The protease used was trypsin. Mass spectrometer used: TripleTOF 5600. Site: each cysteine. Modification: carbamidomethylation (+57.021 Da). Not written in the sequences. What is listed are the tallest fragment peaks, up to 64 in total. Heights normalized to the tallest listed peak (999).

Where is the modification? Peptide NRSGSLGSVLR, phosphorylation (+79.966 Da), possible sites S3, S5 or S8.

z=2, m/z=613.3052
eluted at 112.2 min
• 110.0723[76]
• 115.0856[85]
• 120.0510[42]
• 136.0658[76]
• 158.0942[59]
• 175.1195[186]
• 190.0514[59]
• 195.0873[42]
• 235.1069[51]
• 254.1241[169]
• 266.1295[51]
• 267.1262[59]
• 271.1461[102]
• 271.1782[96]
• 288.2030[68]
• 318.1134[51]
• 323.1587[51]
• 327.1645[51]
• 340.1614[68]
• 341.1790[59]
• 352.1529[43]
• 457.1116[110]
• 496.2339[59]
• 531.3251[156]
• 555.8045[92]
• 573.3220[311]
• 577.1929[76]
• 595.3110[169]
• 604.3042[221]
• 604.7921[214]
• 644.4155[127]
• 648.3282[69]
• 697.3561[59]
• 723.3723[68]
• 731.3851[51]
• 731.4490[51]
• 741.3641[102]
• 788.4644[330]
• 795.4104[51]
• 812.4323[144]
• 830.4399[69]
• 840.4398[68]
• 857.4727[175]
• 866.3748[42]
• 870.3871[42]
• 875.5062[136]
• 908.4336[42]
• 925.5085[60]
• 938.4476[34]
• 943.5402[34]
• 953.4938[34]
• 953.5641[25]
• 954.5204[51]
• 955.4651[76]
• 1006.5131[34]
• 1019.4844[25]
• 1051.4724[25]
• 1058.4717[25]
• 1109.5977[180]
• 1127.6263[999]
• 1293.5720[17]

Assigned site S3: NRS[+79.9663]GSLGSVLR. A fit to y7 at 731.4490 and y8 at 788.4644 is obtained with S3 and not with S5. Ion evidence (y5 at 531.3251, y6 at 644.4155 and y8 at 788.4644) fits S3, not S8.

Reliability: 0.98
What each peak is:
y1-NH3 158.09
y1 175.12
b2-NH3 254.12
y2-NH3 271.18
y2 288.20
y5 531.33
p-H2O²⁺ 604.30
p-NH3²⁺ 604.79
y6 644.42
y7 731.45
b8-H3PO4 741.36
y8 788.46
b9-H3PO4 840.44
y9-H3PO4 857.47
y9-NH3 938.45
y9 955.47